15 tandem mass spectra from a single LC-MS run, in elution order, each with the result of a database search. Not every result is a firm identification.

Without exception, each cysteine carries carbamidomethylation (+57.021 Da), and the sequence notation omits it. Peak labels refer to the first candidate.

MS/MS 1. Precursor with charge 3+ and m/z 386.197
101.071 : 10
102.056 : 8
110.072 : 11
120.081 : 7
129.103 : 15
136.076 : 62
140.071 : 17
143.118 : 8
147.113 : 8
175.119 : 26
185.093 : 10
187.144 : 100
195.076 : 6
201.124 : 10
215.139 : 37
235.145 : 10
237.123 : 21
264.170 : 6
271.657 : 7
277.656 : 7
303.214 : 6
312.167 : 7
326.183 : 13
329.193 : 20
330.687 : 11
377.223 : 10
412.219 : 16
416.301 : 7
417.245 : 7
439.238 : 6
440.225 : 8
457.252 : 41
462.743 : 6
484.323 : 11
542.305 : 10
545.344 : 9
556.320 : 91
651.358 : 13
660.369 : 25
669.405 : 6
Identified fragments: y1 +R 175.119, y3 +IE 417.245, y4²⁺ +H 277.656, y5 +P 651.358, y5²⁺ 326.183, a2 235.145, Imm-E 102.056, Imm-H 110.072, Imm-Y 136.076
Proposed peptide: YVENPHIER (confident)
Modified residues: none | Cleavages seen: 4 of 8 | Observed mass: 1155.569 Da

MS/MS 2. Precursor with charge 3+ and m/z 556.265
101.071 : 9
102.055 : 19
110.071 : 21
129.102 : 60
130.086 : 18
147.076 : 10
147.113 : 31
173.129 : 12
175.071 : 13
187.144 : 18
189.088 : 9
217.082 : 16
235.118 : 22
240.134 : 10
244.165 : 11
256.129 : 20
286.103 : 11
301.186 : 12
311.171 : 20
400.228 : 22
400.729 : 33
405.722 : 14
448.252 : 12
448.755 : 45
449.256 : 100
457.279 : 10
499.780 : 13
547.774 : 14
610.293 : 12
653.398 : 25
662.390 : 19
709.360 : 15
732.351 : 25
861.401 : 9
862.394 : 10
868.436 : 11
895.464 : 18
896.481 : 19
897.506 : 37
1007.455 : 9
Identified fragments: y1 +K 147.113, y2 +P 244.165, y3 +G 301.186, y7 732.351, y8 +E 861.401, b2 +SS 175.071, y1-H2O 129.102, y1-NH3 130.086, b3-H2O 256.129, a2 147.076, Imm-Q 101.071, Imm-E 102.055
Proposed peptide: SSVATTASTESSEQGPK (fairly confident)
Modified residues: none | Cleavages seen: 6 of 16 | Observed mass: 1665.773 Da

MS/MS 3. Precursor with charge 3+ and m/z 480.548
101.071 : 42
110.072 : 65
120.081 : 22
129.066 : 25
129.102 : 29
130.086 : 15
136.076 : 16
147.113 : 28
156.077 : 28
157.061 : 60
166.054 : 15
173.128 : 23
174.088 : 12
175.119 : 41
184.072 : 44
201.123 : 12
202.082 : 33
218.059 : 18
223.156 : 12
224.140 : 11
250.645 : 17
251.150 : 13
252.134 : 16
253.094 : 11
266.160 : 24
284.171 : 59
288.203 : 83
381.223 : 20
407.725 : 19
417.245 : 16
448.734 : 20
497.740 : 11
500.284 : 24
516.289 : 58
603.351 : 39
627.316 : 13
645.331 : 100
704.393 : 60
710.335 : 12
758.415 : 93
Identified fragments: y1 +R 175.119, y2 +L 288.203, y4 +PD 500.284, y4²⁺ 250.645, y8²⁺ 497.740, b2 +GC 218.059, Imm-H 110.072
Proposed peptide: GCIDHENNPDLR (fairly confident)
Modified residues: only the fixed ones | Cleavages seen: 5 of 11 | Observed mass: 1438.622 Da

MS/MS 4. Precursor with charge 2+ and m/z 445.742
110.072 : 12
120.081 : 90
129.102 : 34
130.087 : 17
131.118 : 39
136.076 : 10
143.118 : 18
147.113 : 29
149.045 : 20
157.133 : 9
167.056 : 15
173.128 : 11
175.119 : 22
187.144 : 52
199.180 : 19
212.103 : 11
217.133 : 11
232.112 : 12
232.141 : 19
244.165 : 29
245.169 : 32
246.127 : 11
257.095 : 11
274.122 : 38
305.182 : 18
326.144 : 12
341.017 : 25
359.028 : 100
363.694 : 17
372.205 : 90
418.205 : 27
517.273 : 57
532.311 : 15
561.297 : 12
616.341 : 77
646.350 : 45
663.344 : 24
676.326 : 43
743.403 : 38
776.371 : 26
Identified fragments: y1 +K 147.113, y3 +SA 305.182, y5 +NI 532.311, y6 +N 646.350, y7 +P 743.403, y7²⁺ 372.205, y1-H2O 129.102, y1-NH3 130.087, y7-NH3²⁺ 363.694, a2 217.133, internal PNN 326.144, Imm-F 120.081
Proposed peptide: FPNNISAK (confident)
Modified residues: none | Cleavages seen: 5 of 7 | Observed mass: 889.469 Da

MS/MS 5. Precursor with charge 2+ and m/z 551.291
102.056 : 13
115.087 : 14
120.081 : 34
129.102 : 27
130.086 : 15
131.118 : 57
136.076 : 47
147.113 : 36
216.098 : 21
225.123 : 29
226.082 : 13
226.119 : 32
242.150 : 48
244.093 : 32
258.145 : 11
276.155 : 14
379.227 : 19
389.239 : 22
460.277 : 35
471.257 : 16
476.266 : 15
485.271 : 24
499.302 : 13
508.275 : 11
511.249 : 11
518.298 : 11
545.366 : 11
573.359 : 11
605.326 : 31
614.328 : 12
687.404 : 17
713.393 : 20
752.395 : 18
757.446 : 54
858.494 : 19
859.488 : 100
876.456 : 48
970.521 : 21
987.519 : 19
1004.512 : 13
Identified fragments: y1 +K 147.113, y5 545.366, y7 +PD 757.446, y7²⁺ 379.227, y8 +T 858.494, b2 +NE 244.093, y1-H2O 129.102, y1-NH3 130.086, y9-H2O²⁺ 485.271, b2-H2O 226.082, a2 216.098, Imm-E 102.056
Proposed peptide: NETPDATILK (confident)
Modified residues: none | Cleavages seen: 4 of 9 | Observed mass: 1100.567 Da

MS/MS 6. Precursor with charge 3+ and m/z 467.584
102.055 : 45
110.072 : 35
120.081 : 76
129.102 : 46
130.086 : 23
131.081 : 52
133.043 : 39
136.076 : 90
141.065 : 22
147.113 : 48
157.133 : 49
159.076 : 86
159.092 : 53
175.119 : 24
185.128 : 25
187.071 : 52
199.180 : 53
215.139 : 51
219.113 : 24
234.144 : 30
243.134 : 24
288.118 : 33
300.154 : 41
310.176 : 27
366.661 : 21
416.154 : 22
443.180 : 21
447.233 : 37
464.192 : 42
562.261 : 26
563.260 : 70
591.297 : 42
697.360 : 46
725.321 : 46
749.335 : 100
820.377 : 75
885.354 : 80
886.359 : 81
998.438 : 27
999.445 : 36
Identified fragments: y1 +K 147.113, y2 +S 234.144, y5 +LED 591.297, b6 697.360, y1-H2O 129.102, y1-NH3 130.086, Imm-E 102.055
Proposed peptide: SRPLNEILEDSK (fairly confident)
Modified residues: none | Cleavages seen: 4 of 11 | Observed mass: 1399.730 Da

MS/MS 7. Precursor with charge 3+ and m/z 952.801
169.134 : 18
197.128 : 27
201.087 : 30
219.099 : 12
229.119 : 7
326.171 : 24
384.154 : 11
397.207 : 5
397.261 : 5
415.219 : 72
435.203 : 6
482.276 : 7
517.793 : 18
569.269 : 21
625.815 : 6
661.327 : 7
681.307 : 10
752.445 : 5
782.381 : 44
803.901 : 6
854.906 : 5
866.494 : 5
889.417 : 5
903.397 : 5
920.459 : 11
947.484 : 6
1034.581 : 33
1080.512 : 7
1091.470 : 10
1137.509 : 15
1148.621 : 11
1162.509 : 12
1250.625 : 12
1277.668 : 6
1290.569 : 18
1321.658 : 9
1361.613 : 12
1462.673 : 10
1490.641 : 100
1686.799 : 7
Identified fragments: y3 +HLK 397.261, y6 +NQL 752.445, y7 +N 866.494, y9 +PA 1034.581, y9²⁺ 517.793, y10 +N 1148.621, y11 +E 1277.668, y14²⁺ +AEE 803.901, b4 482.276, b7 +QGD 782.381, b10 +PSN 1080.512, b11²⁺ +G 569.269, b12 +L 1250.625, b12²⁺ 625.815, b13 +A 1321.658, b13²⁺ 661.327, b16²⁺ +EEE 854.906, b17-NH3²⁺ 903.397, internal PID 326.171
Proposed peptide: RPIDQGDPSNGLAEEENPANNQLHLK (fairly confident)
Modified residues: none | Cleavages seen: 12 of 25 | Observed mass: 2855.381 Da

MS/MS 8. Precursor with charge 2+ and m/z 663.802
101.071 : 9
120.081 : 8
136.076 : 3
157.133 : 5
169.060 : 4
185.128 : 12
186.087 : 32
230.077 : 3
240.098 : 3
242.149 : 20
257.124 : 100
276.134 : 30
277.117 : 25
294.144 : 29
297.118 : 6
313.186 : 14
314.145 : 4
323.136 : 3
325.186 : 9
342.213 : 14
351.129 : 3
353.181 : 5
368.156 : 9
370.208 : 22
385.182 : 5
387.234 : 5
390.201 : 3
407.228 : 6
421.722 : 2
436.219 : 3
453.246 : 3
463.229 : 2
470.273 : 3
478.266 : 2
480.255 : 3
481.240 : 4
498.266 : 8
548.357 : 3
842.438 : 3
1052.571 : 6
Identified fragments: Imm-Q 101.071, Imm-F 120.081
Proposed peptide: FDQNDVANEFK (tentative)
Observed mass: 1325.589 Da

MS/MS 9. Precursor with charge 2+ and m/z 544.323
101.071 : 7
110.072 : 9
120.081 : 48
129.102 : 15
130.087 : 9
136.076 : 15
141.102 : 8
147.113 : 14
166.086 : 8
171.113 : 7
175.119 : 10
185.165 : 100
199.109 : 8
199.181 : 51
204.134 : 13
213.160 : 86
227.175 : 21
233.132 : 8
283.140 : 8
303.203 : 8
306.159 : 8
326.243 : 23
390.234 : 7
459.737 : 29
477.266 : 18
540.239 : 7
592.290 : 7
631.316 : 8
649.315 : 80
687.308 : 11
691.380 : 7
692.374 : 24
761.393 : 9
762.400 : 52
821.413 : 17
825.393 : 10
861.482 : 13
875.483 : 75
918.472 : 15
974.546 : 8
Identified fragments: y1 +K 147.113, y2 +G 204.134, y3 +V 303.203, y4 +S 390.234, y5 +S 477.266, y6 +D 592.290, y7 +G 649.315, y8 +L 762.400, y9 +L 875.483, y10 +V 974.546, b2 +LV 213.160, b3 +L 326.243, y1-H2O 129.102, y1-NH3 130.087, a2 185.165, internal LG 171.113, internal LL-CO 199.181, internal LL 227.175
Proposed peptide: LVLLGDSSVGK (confident)
Modified residues: none | Cleavages seen: 10 of 10 | Observed mass: 1086.631 Da

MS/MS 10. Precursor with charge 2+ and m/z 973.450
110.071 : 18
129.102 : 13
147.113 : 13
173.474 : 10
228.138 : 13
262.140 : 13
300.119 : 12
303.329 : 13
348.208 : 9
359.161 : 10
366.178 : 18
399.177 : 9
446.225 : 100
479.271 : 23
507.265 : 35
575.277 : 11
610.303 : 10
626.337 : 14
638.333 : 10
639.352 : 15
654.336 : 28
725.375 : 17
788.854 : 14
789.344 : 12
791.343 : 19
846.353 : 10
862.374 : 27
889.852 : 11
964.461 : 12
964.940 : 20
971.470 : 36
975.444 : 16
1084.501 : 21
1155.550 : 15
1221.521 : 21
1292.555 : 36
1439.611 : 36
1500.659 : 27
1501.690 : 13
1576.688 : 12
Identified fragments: y1 +K 147.113, y2 +D 262.140, y4 +PS 446.225, y5 +E 575.277, y7 +SE 791.343, y8 +A 862.374, y9 +I 975.444, y11 +MD 1221.521, y12 +A 1292.555, y13 +F 1439.611, y14 +H 1576.688, y14²⁺ 788.854, b5 507.265, b6 +F 654.336, b7 +A 725.375, b11 1155.550, b14 +SEE 1500.659, y1-H2O 129.102, a5 479.271, a6 626.337, precursor-H2O²⁺ 964.461, precursor-NH3²⁺ 964.940, internal PSD 300.119, internal NHF 399.177, Imm-H 110.071
Proposed peptide: AALNHFAMDIASEEPSDK (confident)
Modified residues: none | Cleavages seen: 11 of 17 | Observed mass: 1944.885 Da

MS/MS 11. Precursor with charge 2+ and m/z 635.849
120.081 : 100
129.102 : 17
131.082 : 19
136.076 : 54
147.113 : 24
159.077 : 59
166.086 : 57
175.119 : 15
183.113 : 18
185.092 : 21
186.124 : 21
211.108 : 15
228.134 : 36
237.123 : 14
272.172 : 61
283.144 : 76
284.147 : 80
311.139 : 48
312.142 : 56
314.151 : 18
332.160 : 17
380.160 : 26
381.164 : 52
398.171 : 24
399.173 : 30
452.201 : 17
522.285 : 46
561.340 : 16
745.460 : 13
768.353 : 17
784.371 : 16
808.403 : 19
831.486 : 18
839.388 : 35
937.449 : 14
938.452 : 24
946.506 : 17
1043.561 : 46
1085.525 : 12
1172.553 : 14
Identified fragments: y1 +K 147.113, y7 831.486, y8 +D 946.506, y9 +P 1043.561, y9²⁺ 522.285, b2 +LN 228.134, y1-H2O 129.102, b2-NH3 211.108
Proposed peptide: LNPDTDLELIK (fairly confident)
Modified residues: none | Cleavages seen: 4 of 10 | Observed mass: 1269.683 Da

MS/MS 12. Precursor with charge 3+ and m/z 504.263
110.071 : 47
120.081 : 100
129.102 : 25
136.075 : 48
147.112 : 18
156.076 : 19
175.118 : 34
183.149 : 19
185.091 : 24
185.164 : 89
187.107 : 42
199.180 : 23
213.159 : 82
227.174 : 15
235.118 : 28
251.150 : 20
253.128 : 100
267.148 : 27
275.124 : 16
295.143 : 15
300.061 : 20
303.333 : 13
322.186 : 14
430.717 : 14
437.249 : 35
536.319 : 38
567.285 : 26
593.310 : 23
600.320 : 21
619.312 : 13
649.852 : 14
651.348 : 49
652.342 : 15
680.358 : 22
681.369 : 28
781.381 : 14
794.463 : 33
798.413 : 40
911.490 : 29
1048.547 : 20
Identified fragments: y1 +R 175.118, y3 +YV 437.249, y4 +V 536.319, y5 +D 651.348, y6 +F 798.413, y7 +L 911.490, y8 +H 1048.547, y9²⁺ +H 593.310, y10²⁺ +I 649.852, b7²⁺ 430.717, b10²⁺ +DVY 619.312, y6-NH3 781.381, a2 185.091, internal IH 251.150, internal HH 275.124, Imm-H 110.071, Imm-F 120.081, Imm-Y 136.075
Proposed peptide: DPIHHLFDVYVR (confident)
Modified residues: none | Cleavages seen: 10 of 11 | Observed mass: 1509.767 Da

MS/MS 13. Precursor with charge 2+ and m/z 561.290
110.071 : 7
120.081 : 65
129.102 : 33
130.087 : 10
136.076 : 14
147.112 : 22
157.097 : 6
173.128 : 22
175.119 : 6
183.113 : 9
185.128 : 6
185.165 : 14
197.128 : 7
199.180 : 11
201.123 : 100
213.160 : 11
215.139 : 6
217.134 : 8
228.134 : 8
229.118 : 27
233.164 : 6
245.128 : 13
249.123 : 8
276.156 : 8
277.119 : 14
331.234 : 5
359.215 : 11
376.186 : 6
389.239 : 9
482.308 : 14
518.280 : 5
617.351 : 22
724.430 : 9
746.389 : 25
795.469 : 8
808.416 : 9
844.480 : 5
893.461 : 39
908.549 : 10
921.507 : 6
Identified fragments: y1 +K 147.112, y2 +E 276.156, y3 +L 389.239, y4 +E 518.280, y5 +V 617.351, y6 +E 746.389, y7 +F 893.461, b2 +DL 229.118, b3 +F 376.186, y1-H2O 129.102, y1-NH3 130.087, a2 201.123, internal FE-CO 249.123, internal FE 277.119, Imm-F 120.081
Proposed peptide: DLFEVELEK (confident)
Modified residues: none | Cleavages seen: 7 of 8 | Observed mass: 1120.565 Da

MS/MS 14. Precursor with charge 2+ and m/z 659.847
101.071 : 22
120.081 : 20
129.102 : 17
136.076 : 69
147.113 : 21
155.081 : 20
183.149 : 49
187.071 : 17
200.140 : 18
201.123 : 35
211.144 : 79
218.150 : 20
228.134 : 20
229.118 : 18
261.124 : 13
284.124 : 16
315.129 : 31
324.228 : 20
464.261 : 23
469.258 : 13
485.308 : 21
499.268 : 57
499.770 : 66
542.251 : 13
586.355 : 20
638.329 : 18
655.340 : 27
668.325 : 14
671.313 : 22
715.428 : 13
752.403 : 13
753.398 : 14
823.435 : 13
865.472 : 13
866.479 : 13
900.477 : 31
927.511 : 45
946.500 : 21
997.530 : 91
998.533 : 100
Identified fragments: y1 +K 147.113, y6 715.428, y8 +PD 927.511, y8²⁺ 464.261, b2 +DL 229.118, y1-H2O 129.102, a2 201.123, Imm-Y 136.076
Proposed peptide: DLYPDVENIIK (fairly confident)
Modified residues: none | Cleavages seen: 4 of 10 | Observed mass: 1317.679 Da

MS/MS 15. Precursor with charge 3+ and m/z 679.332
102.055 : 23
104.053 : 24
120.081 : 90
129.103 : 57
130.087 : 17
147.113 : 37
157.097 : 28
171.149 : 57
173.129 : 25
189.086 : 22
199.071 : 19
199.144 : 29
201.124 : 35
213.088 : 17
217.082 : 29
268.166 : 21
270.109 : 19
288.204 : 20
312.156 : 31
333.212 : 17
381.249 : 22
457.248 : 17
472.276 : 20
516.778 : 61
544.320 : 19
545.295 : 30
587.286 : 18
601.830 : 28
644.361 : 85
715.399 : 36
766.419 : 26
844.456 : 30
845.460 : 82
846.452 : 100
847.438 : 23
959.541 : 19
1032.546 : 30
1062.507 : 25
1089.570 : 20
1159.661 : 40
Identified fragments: y1 +K 147.113, y3 +VS 333.212, y6 +PDV 644.361, y7 +A 715.399, y10 +SEM 1062.507, b2 +DT 217.082, y1-H2O 129.103, y1-NH3 130.087, b2-H2O 199.071, b3-H2O 270.109, a2 189.086, internal PDV 312.156, Imm-E 102.055, Imm-M 104.053
Proposed peptide: DTASQISATVSEMAPDVVSK (fairly confident)
Modified residues: none | Cleavages seen: 6 of 19 | Observed mass: 2034.974 Da

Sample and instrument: Digestion was done with trypsin. Peptide fragmentation: HCD.